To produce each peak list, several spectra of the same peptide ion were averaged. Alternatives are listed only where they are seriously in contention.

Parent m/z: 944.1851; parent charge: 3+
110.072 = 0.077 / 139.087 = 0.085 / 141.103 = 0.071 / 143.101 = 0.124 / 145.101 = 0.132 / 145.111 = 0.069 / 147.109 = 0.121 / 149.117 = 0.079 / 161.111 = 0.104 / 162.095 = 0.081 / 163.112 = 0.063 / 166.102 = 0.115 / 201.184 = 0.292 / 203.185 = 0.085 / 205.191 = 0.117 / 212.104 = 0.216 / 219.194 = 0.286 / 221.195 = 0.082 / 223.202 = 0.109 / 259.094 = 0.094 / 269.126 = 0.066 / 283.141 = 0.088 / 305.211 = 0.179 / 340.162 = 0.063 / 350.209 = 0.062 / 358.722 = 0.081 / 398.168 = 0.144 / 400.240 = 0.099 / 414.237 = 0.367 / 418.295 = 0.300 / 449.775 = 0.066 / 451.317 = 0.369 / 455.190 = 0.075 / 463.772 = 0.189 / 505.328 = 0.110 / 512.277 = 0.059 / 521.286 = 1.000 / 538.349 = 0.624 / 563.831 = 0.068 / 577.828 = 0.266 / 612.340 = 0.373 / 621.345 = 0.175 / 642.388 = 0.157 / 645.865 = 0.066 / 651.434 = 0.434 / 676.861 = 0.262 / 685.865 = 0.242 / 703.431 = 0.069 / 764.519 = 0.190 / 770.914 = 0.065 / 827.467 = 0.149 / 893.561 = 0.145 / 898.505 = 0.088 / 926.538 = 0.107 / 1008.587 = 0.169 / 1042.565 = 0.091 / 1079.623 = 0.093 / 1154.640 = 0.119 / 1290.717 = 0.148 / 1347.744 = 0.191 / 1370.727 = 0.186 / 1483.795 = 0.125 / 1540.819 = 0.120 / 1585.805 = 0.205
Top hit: [iTRAQ8plex]-ISHGQVDLSELGPNADELLSK[iTRAQ8plex] (99%)
Modified residues: an iTRAQ 8-plex tag on the N-terminus and an iTRAQ 8-plex tag on K21 | Share of listed intensity explained: 72% | Bonds covered: 19 of 20 | Source protein: Glutamine--fructose-6-phosphate aminotransferase [isomerizing] (glmS, P17169) | Protein positions: 272-292 | Organism: Escherichia coli
Peak labels:
* 110.072 = imm H
* 212.104 = int PN
* 269.126 = int GPN
* 283.141 = int PNA
* 305.211 = intact tag
* 340.162 = int GPNA
* 350.209 = b(4)++
* 398.168 = int PNAD
* 414.237 = b(5)++
* 418.295 = b(1)+
* 451.317 = y(1)+
* 463.772 = b(6)++
* 505.328 = b(2)+
* 512.277 = b(7)-H2O++
* 521.286 = b(7)++
* 538.349 = y(2)+
* 577.828 = b(8)++
* 612.340 = b(9)-H2O++
* 621.345 = b(9)++
* 642.388 = b(3)+
* 645.865 = y(9)++
* 651.434 = y(3)+
* 676.861 = b(10)-H2O++
* 685.865 = b(10)++
* 764.519 = y(4)+
* 770.914 = b(12)++
* 827.467 = b(5)+
* 893.561 = y(5)+
* 926.538 = b(6)+
* 1008.587 = y(6)+
* 1079.623 = y(7)+
* 1154.640 = b(8)+
* 1290.717 = y(9)+
* 1347.744 = y(10)+
* 1370.727 = b(10)+
* 1483.795 = b(11)+
* 1540.819 = b(12)+

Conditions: The biological source of the sample is Escherichia coli. Ions fragmented via HCD.